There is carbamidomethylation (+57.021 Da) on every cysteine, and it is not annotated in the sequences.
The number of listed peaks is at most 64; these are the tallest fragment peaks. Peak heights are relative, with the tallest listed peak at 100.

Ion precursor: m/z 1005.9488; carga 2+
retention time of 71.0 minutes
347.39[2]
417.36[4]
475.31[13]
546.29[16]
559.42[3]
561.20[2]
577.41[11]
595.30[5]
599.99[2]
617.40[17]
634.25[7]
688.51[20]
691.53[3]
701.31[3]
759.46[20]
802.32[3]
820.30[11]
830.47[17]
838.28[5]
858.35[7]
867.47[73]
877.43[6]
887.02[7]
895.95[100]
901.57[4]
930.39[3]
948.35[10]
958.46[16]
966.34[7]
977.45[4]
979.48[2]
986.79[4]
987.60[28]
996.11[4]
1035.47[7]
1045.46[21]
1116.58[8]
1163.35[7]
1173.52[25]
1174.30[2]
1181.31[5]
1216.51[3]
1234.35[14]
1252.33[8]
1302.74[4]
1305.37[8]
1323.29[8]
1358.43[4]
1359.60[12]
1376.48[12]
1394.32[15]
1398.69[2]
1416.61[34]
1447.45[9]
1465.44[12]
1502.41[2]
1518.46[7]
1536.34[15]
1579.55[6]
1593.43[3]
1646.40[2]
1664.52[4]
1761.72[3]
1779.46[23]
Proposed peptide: GYGPGYSGEGAS(fo)GAAAAAAGAGGR, 35%
Neutral mass: 2009.883 Da
Identified fragments: [(417.36, "y5"), (559.42, "y7"), (701.31, "y9"), (1416.61, "y18"), (1579.55, "y19"), (867.47, "y21 2+"), (895.95, "y22 2+"), (977.45, "y23 2+"), (595.30, "b6"), (1398.69, "y18-H2O"), (577.41, "b6-H2O"), (1761.72, "b22-H2O")]

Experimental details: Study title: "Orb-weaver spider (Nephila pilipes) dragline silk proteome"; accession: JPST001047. The analysed material came from Nephila pilipes. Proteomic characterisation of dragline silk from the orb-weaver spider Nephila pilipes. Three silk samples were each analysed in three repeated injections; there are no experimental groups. Sample conditions: material: dragline silk. The protein sample was treated with trypsin for digestion. Spectra from LTQ Orbitrap. MS2 resolution: low (0.5 m/z tolerance).